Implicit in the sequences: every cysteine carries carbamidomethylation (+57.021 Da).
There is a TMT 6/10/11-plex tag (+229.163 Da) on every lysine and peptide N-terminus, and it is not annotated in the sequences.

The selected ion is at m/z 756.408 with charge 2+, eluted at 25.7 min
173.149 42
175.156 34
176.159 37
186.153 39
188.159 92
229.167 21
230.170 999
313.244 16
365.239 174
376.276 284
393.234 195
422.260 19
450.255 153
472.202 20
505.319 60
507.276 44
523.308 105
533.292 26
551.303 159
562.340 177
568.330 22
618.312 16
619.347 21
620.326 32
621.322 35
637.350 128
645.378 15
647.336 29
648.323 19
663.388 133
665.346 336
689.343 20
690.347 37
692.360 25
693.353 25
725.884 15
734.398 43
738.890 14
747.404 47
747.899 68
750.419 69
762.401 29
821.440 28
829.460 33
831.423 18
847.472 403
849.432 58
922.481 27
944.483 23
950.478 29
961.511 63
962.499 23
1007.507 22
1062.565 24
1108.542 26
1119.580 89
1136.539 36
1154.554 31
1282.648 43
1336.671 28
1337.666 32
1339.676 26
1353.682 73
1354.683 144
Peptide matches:
#1 YGTNPSTGEK, probability 99%
Mods: only the fixed ones
Monoisotopic mass: 1510.8033 Da
Bond coverage: 9 of 9
Protein match: RING-type E3 ubiquitin-protein ligase PPIL2 (Ppil2, Q9D787)
Location: 73-82
Protein's organism: Mus musculus
Precursor neutral mass: 1510.801 Da
Residues whose order the peaks leave open: none
Labelled peaks:
173.149 42 ?
175.156 34 ?
176.159 37 ?
186.153 39 ?
188.159 92 ?
229.167 21 ?
230.170 999 tag ion
313.244 16 ?
365.239 174 a1
376.276 284 y1
393.234 195 b1
422.260 19 a2
450.255 153 b2
472.202 20 internal PSTGE
505.319 60 y2
507.276 44 ?
523.308 105 a3
533.292 26 b3-H2O
551.303 159 b3
562.340 177 y3
568.330 22 ?
618.312 16 ?
619.347 21 ?
620.326 32 ?
621.322 35 ?
637.350 128 a4
645.378 15 y4-H2O
647.336 29 b4-H2O
648.323 19 b4-NH3
663.388 133 y4
665.346 336 b4
689.343 20 ?
690.347 37 ?
692.360 25 ?
693.353 25 ?
725.884 15 ?
734.398 43 ?
738.890 14 ?
747.404 47 p-H2O^2
747.899 68 p-NH3^2
750.419 69 y5
762.401 29 b5
821.440 28 a6
829.460 33 y6-H2O
831.423 18 b6-H2O
847.472 403 y6
849.432 58 b6
922.481 27 a7
944.483 23 y7-NH3
950.478 29 b7
961.511 63 y7
962.499 23 ?
1007.507 22 b8
1062.565 24 y8
1108.542 26 a9
1119.580 89 y9
1136.539 36 b9
1154.554 31 ?
1282.648 43 ?
1336.671 28 ?
1337.666 32 ?
1339.676 26 ?
1353.682 73 ?
1354.683 144 ?

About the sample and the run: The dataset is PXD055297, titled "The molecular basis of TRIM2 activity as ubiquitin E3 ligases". Organisms in this study: Homo sapiens and Mus musculus. Conditions of this sample: method: TMT isobaric labelling, high pH reversed-phase fractionation, nanoLC-MS/MS DDA; fraction: fraction 10. Cleaved with trypsin. The method of fragmentation was HCD.